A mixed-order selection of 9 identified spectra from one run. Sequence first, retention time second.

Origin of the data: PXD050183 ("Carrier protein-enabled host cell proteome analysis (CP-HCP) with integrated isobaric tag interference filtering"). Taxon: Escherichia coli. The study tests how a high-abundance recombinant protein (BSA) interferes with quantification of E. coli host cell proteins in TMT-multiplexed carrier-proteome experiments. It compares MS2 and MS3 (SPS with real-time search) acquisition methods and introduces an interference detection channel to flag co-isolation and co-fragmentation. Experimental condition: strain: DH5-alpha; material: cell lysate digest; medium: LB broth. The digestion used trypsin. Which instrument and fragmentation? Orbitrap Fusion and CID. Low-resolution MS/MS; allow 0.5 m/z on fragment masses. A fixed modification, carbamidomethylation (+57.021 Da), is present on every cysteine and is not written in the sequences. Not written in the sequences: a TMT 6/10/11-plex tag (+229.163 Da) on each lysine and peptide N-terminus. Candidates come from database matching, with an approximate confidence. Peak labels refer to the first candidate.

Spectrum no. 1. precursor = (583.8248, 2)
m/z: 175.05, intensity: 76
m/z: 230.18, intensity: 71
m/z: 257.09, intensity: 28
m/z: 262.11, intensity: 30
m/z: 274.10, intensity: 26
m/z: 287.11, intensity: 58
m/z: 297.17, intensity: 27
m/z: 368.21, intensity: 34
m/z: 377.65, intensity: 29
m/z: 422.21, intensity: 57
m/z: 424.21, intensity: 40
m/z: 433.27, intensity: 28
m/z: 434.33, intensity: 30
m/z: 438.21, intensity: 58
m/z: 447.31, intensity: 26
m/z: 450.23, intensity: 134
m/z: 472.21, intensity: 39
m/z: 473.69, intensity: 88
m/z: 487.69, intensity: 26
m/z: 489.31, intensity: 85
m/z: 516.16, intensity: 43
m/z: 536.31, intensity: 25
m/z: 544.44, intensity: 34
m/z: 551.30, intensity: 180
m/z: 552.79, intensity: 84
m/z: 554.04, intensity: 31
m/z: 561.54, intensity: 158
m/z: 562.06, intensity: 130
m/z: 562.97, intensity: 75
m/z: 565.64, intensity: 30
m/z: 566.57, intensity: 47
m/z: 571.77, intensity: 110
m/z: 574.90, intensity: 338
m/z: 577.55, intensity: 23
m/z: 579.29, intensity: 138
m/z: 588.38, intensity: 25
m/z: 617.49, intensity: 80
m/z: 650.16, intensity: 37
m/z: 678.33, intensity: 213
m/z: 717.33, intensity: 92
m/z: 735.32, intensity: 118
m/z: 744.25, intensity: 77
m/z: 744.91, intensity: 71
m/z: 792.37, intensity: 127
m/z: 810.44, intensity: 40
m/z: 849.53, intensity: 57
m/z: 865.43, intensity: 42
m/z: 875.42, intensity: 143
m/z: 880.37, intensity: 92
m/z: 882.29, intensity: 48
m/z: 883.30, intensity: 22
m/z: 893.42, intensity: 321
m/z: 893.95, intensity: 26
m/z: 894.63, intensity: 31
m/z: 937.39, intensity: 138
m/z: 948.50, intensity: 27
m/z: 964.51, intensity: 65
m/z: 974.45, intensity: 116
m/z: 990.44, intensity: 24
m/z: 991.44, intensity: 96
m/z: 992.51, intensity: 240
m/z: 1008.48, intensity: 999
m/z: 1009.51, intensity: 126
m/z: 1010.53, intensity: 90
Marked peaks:
ion	m/z
y1+	175.05
y2+	274.10
y5+	489.31
y6+	588.38
y7+	717.33
y8+	880.37
b1+	287.11
b2+	450.23
b3+	579.29
b4+	678.33
b5+	735.32
b6+	792.37
b7+	893.42
b8+	992.51
y2-NH3+	257.09
y5-NH3+	472.21
b7-H2O+	875.42
b8-H2O+	974.45
a2+	422.21
a3+	551.30
a7+	865.43
a8+	964.51
parent-H2O++	574.90
Ranking:
- GYEVGGTVR - secure, 99%
tR = 15.7 min

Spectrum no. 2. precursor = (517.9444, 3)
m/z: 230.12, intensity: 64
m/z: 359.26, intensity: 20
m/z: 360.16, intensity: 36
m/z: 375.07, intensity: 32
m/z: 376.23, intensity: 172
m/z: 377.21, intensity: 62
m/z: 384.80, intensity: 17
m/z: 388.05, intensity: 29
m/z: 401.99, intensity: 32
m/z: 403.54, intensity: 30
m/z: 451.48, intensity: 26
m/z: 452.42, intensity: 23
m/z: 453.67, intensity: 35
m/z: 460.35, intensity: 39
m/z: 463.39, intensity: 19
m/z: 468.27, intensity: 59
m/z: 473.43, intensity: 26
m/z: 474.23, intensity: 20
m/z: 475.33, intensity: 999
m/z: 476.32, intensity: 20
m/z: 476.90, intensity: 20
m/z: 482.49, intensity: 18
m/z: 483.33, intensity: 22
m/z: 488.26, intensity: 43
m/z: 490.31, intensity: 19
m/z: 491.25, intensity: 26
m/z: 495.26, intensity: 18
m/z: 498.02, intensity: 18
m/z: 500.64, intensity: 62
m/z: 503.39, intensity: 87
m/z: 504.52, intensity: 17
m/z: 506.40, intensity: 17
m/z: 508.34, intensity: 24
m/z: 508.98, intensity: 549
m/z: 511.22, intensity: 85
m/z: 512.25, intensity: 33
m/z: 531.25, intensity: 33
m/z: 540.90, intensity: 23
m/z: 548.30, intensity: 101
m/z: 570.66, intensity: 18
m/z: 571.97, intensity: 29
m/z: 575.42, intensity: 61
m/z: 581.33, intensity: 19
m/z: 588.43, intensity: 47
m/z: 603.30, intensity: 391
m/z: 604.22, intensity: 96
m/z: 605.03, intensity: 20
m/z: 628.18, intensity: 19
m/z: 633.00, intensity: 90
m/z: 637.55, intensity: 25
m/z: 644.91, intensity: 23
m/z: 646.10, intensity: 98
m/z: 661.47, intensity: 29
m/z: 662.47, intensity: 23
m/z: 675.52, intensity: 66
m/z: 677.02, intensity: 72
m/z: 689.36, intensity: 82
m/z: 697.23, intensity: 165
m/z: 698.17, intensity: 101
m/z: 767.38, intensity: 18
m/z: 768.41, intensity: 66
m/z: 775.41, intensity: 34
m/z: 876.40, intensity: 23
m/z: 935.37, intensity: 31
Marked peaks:
ion	m/z
y4+	531.25
y5+	646.10
y7++	475.33
y9++	588.43
b3+	603.30
b6++	511.22
b8++	633.00
b9++	689.36
b3+ iso1	604.22
Ranking:
- FPEFRDENIR - secure, 99%
tR = 19.7 min

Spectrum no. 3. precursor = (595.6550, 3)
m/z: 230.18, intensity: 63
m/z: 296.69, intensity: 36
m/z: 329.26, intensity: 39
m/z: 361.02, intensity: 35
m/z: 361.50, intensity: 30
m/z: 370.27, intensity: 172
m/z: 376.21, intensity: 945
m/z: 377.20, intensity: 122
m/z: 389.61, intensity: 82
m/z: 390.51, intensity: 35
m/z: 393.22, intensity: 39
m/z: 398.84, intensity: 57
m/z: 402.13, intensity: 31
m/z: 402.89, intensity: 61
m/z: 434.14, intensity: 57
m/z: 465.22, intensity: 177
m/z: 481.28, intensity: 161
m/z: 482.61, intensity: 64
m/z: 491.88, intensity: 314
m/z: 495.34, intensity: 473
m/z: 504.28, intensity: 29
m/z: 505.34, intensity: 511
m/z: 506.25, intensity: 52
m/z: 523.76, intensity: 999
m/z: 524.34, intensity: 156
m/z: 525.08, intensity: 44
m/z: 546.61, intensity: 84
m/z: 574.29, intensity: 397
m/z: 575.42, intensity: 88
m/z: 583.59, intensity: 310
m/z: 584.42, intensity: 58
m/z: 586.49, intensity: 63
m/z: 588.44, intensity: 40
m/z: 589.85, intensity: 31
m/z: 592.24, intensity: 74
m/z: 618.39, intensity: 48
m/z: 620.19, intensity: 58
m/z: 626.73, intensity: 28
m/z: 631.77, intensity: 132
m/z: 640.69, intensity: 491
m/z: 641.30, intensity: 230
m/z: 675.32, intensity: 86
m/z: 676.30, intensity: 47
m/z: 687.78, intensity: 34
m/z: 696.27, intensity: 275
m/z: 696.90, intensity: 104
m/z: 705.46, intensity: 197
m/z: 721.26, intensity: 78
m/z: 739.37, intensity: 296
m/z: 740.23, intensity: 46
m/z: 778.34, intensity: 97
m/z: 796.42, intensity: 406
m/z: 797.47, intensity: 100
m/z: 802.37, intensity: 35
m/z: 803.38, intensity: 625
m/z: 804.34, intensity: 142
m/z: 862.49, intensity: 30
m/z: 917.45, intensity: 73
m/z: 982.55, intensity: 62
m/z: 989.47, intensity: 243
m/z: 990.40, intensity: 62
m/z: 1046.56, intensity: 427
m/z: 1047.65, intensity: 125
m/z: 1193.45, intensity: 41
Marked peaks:
ion	m/z
y1+	376.21
y2+	505.34
y3+	592.24
y3++	296.69
y4+	739.37
y4++	370.27
y5+	796.42
y5++	398.84
y6+	982.55
y6++	491.88
b3+	574.29
b4+	675.32
b5+	803.38
b5++	402.13
b6+	989.47
b6++	495.34
b7+	1046.56
b7++	523.76
b9++	640.69
b10++	705.46
y5-H2O++	389.61
b5-H2O++	393.22
b8-H2O++	588.44
b9-H2O++	631.77
b10-H2O++	696.27
y1+ iso1	377.20
y2+ iso1	506.25
b3+ iso1	575.42
b4+ iso1	676.30
y4+ iso1	740.23
y5+ iso1	797.47
b5+ iso1	804.34
b6+ iso1	990.40
b7+ iso1	1047.65
Ranking:
- NMVTQWGFSEK - secure, 99%
tR = 47.9 min

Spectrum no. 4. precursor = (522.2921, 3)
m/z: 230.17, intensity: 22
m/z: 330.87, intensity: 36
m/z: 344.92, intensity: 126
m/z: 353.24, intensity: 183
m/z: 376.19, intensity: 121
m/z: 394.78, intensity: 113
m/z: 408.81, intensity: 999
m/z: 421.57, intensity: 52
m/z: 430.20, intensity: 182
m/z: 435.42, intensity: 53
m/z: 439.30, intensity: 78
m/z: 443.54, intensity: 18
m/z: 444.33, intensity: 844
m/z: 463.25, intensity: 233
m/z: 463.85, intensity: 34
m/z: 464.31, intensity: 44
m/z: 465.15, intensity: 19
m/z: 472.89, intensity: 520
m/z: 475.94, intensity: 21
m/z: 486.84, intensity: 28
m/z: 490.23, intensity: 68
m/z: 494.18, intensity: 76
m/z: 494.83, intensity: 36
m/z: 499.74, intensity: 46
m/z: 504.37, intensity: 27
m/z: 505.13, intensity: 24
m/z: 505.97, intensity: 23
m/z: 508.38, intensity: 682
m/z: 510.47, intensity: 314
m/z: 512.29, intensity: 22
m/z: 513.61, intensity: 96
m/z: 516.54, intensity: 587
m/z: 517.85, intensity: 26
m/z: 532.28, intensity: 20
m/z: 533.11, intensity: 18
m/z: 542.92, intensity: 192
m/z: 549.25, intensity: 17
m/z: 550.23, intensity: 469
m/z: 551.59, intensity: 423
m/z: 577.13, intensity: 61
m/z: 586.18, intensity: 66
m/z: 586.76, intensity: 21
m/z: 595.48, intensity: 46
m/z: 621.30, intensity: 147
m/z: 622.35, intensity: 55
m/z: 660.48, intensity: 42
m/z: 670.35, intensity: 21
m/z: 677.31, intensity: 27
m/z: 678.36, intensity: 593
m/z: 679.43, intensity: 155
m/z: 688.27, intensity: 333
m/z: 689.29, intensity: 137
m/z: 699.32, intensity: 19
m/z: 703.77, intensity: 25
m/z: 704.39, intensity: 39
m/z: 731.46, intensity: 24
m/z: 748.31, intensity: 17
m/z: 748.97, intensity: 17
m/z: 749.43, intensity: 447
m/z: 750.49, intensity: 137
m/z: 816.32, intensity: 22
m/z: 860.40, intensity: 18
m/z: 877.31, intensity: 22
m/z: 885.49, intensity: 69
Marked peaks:
ion	m/z
y1+	376.19
y2+	463.25
y3+	550.23
y4+	621.30
y5+	678.36
y6+	749.43
y7++	439.30
b4+	688.27
b4++	344.92
b5+	816.32
b5++	408.81
b6++	444.33
b7++	472.89
b8++	508.38
y3-H2O+	532.28
y7-H2O++	430.20
b4-H2O+	670.35
b9-H2O++ or y9-NH3++	542.92
b9++ or y9++	551.59
parent-H2O+++	516.54
y4+ iso1	622.35
y5+ iso1	679.43
b4+ iso1	689.29
y6+ iso1	750.49
Ranking:
- SFSHQAGASSK - secure, 99%
tR = 9.4 min

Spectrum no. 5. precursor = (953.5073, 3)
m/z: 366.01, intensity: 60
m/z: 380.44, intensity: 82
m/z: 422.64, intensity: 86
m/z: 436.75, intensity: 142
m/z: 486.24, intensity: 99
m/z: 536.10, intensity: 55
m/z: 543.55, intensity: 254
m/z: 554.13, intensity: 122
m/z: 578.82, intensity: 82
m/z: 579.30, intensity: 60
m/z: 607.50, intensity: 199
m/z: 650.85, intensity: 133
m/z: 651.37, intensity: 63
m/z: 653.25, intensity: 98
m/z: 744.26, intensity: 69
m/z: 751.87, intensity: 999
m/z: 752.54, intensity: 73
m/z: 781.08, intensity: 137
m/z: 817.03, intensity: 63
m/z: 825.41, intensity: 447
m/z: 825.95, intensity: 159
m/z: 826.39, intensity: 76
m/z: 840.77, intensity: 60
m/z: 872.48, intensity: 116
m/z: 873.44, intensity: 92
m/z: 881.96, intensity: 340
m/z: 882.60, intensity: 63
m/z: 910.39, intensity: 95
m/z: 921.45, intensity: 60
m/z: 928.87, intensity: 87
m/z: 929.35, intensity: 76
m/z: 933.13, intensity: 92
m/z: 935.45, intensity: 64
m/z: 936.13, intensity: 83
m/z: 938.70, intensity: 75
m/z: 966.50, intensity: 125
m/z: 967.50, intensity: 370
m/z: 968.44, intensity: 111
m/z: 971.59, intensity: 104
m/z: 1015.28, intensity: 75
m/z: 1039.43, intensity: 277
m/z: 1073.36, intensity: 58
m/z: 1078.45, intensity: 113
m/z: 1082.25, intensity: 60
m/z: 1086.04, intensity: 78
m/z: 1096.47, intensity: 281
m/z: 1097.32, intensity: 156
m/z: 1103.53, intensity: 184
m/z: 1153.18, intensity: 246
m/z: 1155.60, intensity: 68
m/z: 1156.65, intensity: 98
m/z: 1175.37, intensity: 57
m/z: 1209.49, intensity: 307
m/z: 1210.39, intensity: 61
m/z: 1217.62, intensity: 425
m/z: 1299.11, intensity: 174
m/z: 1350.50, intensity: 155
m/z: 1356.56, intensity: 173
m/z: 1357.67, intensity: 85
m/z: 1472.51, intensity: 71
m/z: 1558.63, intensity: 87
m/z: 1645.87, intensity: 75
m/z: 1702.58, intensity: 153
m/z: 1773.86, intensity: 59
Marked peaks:
ion	m/z
y4+	554.13
y5+	653.25
y6+	781.08
y7+	910.39
y8+	967.50
y9+	1096.47
y10+	1209.49
y11+	1356.56
y13+	1558.63
y14+	1645.87
y15+	1702.58
y16+	1773.86
b3++	380.44
b4+	872.48
b4++	436.75
b5+	971.59
b5++	486.24
b6++	543.55
b7+	1156.65
b7++	578.82
b8++	607.50
b9++	650.85
b11++	751.87
b12++	825.41
b13++	881.96
b16++	1039.43
b17++	1103.53
b18++	1153.18
b19++	1217.62
b20++	1299.11
y4-H2O+	536.10
y9-H2O+	1078.45
y17-H2O++	935.45
b15-NH3++ or b15-H2O++	966.50
y8+ iso1	968.44
y9+ iso1	1097.32
y10+ iso1	1210.39
y11+ iso1	1357.67
Ranking:
- KATIVNAGSSDFLEGEQVEYSR - secure, 99%
tR = 38.1 min

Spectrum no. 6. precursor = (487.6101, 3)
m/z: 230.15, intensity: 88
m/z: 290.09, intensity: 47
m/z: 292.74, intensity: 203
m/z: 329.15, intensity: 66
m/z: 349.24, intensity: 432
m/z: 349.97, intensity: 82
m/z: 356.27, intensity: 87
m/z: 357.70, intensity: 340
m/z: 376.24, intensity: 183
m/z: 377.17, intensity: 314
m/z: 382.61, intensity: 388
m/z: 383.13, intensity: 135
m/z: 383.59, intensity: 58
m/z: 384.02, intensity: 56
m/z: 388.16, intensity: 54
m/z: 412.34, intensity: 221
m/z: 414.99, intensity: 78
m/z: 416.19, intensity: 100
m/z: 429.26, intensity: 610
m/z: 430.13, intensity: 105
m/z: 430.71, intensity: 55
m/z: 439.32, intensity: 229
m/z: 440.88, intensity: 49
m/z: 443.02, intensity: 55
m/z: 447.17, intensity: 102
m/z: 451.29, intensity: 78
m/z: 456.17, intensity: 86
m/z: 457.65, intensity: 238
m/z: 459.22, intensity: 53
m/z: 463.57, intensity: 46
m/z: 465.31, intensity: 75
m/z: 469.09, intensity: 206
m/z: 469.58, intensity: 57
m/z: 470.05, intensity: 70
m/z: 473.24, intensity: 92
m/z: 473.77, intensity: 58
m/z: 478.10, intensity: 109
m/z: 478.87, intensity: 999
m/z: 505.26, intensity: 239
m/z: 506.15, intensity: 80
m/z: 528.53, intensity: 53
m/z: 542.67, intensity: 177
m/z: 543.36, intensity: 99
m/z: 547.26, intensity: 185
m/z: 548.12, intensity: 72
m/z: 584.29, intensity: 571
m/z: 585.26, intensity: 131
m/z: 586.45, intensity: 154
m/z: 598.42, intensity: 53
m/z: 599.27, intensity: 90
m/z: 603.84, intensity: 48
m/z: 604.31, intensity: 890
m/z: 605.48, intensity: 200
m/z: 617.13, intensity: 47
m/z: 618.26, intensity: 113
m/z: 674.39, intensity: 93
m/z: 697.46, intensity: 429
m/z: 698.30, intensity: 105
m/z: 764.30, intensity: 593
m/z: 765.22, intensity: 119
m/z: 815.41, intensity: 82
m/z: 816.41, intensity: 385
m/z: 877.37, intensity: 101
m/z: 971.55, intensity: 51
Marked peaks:
ion	m/z
y2+	290.09
y3+	377.17
y5+	547.26
y6+	604.31
y7+	764.30
y7++	382.61
y8+	877.37
y8++	439.32
b2+	456.17
b3+	584.29
b4+	697.46
b4++	349.24
b5++	429.26
b6++	457.65
b7+	971.55
b8++	542.67
b9++	586.45
y4-NH3+	473.24
y5+ iso1	548.12
b3+ iso1	585.26
y6+ iso1	605.48
b4+ iso1	698.30
y7+ iso1	765.22
Ranking:
- IIQICGGLSDR - secure, 99%
tR = 36.5 min

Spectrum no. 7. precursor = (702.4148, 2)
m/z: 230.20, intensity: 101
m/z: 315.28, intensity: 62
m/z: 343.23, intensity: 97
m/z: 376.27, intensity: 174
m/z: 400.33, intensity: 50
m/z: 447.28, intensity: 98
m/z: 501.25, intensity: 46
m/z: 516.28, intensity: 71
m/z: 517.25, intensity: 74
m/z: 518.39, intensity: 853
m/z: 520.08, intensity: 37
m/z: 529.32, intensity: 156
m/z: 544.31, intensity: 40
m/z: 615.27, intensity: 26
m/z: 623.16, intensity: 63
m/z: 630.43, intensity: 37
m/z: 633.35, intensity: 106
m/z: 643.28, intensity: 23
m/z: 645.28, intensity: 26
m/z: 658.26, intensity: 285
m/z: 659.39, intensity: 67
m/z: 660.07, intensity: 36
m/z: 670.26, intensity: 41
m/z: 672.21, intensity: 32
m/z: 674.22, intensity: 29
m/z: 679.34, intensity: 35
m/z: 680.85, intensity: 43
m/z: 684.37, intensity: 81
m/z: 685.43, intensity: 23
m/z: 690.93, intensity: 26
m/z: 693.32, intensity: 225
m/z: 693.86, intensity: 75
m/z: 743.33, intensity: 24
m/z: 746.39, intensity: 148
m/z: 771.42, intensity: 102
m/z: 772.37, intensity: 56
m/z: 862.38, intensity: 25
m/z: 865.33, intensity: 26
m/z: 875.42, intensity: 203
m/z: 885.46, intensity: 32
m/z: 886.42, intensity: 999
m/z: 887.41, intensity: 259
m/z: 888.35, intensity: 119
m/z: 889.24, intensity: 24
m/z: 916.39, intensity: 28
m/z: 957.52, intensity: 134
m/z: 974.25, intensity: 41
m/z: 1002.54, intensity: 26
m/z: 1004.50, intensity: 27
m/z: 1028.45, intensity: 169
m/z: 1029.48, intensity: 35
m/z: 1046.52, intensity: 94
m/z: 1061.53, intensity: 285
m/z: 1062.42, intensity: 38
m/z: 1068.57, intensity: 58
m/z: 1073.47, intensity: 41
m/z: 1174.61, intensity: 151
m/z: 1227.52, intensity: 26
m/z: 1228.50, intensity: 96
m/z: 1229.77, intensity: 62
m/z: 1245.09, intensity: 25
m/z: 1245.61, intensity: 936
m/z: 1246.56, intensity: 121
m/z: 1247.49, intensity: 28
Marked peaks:
ion	m/z
y1+	376.27
y2+	447.28
y3+	518.39
y4+	633.35
y5+	746.39
y6+	875.42
y7+	1004.50
y8+	1061.53
b1+	343.23
b2+	400.33
b3+	529.32
b4+	658.26
b5+	771.42
b6+	886.42
b7+	957.52
b8+	1028.45
y4-H2O+	615.27
a1+	315.28
a4+	630.43
parent-H2O++	693.32
b4+ iso1	659.39
b5+ iso1	772.37
b6+ iso1	887.41
b8+ iso1	1029.48
y8+ iso1	1062.42
Ranking:
- LGEELDAAK - secure, 99%
tR = 21.4 min

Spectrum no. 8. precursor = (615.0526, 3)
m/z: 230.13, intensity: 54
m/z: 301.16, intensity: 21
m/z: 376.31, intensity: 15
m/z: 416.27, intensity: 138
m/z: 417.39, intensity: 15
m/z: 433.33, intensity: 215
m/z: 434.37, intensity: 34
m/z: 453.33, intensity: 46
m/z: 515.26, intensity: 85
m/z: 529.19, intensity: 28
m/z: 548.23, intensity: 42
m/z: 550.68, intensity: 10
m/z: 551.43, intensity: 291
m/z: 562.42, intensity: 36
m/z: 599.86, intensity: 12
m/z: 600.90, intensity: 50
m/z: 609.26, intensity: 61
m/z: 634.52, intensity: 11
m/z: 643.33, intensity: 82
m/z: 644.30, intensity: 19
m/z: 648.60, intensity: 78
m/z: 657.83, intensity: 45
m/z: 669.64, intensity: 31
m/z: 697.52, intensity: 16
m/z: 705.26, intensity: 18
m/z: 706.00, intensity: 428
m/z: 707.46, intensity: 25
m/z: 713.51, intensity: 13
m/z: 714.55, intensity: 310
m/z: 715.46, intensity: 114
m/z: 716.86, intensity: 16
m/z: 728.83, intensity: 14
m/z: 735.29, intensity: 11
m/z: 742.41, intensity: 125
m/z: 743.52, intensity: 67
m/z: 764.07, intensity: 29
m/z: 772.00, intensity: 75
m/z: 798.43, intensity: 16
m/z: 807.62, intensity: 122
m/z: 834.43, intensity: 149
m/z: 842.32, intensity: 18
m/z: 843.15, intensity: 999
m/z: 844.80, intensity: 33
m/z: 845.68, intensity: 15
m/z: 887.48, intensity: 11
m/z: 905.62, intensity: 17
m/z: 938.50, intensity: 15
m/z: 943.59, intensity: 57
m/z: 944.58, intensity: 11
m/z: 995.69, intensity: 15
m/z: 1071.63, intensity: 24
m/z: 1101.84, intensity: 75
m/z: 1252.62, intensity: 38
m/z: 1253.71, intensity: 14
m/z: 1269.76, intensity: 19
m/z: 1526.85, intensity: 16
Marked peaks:
ion	m/z
y1+	376.31
y2+	433.33
y3+	548.23
y4+	905.62
y4++	453.33
y6+	1101.84
y6++	551.43
y7++	600.90
y8++	657.83
y9++	714.55
y10++	772.00
y10+++	515.26
b1+	301.16
b2+	416.27
b3+	529.19
b4+	643.33
b5+	742.41
b8++	648.60
b9++	706.00
parent-H2O+++	609.26
b2+ iso1	417.39
y2+ iso1	434.37
b4+ iso1	644.30
b5+ iso1	743.52
Ranking:
- ADLNVPVKDGK - secure, 99%
tR = 18.0 min

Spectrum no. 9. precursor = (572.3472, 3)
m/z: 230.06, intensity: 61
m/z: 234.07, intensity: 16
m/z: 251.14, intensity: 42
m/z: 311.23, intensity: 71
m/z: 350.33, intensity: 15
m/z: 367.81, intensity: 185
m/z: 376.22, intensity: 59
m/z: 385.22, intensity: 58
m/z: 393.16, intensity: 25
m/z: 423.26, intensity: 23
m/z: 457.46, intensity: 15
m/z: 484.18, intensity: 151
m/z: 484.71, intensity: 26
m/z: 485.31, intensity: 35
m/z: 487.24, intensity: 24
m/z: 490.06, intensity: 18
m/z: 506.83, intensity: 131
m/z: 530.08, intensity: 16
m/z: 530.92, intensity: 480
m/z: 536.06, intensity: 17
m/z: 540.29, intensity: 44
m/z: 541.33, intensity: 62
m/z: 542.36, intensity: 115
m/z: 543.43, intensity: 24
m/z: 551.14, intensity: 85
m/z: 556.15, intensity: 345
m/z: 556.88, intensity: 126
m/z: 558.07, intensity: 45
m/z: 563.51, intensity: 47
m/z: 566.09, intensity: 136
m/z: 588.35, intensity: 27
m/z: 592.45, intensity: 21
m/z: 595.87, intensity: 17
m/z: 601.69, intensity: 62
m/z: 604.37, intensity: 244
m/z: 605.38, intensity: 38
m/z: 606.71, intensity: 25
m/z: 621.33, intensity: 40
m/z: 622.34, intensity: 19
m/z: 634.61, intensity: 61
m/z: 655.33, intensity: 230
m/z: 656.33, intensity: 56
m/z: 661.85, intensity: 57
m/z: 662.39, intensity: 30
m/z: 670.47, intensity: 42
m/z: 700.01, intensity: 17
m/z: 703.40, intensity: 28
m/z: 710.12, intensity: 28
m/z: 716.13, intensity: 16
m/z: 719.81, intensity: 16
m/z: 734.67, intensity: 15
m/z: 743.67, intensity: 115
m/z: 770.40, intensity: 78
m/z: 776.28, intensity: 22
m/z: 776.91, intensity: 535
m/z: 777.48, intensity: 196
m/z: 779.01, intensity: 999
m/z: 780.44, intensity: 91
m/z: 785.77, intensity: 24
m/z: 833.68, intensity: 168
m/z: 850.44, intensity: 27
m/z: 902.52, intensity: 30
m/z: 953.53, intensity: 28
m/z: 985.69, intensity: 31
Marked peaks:
ion	m/z
y1+	376.22
y3+	604.37
y4+	703.40
y5++	530.92
y6++	588.35
b1+	393.16
b2+	540.29
b3+	655.33
b4++	506.83
b5++	556.15
b7++	670.47
y3+ iso1	605.38
b3+ iso1	656.33
Ranking:
- YFDKVPMK - secure, 99%
tR = 27.9 min